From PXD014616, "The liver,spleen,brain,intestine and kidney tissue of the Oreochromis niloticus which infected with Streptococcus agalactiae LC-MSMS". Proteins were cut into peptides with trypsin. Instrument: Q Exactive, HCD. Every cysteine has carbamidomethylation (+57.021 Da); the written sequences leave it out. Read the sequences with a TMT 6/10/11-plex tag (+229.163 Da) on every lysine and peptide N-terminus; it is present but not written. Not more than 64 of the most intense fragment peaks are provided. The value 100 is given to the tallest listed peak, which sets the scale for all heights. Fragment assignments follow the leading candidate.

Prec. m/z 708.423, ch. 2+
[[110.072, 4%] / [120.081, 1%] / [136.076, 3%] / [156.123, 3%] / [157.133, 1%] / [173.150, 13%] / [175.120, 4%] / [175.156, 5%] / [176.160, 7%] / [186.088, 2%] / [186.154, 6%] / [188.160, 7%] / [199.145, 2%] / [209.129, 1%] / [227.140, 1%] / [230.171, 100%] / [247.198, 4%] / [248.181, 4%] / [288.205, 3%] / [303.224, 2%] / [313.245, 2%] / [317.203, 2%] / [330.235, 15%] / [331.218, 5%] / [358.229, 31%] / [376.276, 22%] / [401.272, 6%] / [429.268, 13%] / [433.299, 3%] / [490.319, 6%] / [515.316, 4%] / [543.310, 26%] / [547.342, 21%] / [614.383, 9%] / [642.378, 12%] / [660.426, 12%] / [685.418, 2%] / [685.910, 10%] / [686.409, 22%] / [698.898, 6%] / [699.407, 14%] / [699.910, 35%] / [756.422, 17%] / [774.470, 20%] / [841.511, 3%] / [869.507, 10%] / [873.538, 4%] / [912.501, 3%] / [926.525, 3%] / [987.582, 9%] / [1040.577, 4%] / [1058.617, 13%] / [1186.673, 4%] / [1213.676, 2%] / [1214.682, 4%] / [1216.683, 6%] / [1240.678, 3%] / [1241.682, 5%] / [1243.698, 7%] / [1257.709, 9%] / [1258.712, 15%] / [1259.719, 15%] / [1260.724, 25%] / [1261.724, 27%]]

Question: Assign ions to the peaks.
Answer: internal-AN (186.088), tag ion (230.171), a1 (330.235), b1 (358.229), y1 (376.276), a2 (401.272), b2 (429.268), y2 (490.319), a3 (515.316), b3 (543.310), y3 (547.342), a4 (614.383), b4 (642.378), y4 (660.426), prec-NH3++ (699.910), b5 (756.422), y5 (774.470), a6 (841.511), b6 (869.507), y6 (873.538), b7 (926.525), y7 (987.582), b8 (1040.577), y8 (1058.617)

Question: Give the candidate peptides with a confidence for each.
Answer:
#1 QANVNLGNK (0.99)

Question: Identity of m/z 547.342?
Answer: m/z 547.342 is due to y3, that is, the last 3 residues (GNK), charge 1+.

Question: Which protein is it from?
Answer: Ankyrin 1 (ANK1, A0A669D8U1), residues 691 to 699.